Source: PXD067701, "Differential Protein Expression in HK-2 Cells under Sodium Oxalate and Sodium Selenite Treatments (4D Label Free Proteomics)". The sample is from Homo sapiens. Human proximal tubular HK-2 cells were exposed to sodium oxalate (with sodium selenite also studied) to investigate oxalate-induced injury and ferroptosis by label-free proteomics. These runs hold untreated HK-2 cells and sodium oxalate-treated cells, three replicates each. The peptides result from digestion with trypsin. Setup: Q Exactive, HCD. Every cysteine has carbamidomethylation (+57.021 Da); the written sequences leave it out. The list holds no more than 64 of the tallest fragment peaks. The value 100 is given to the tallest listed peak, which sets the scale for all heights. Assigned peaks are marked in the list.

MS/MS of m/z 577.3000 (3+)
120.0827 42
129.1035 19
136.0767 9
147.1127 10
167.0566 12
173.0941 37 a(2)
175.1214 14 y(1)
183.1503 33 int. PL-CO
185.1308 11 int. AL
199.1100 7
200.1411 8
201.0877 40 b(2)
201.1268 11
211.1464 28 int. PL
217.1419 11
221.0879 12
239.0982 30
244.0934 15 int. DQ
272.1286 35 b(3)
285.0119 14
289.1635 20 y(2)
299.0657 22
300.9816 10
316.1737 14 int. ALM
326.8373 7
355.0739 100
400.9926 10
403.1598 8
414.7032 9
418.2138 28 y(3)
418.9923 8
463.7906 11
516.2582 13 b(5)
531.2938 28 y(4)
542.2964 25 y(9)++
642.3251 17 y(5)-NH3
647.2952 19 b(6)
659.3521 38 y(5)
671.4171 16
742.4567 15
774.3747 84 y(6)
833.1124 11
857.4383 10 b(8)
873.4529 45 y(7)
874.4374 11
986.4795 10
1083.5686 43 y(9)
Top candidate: AEALMMPLVDQLENR
Estimated confidence: 99%
Competing matches: none
Modified residues: none
Formula: C73H124N20O24S2
Theoretical neutral mass: 1728.8539 Da
Error: +14.0 ppm
Bonds covered: 11 of 14
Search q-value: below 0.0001
Protein's organism: Homo sapiens
Measured neutral mass: 1728.878 Da
Order not fixed by the main ion series: A1-E2, L4-M5, P7-L8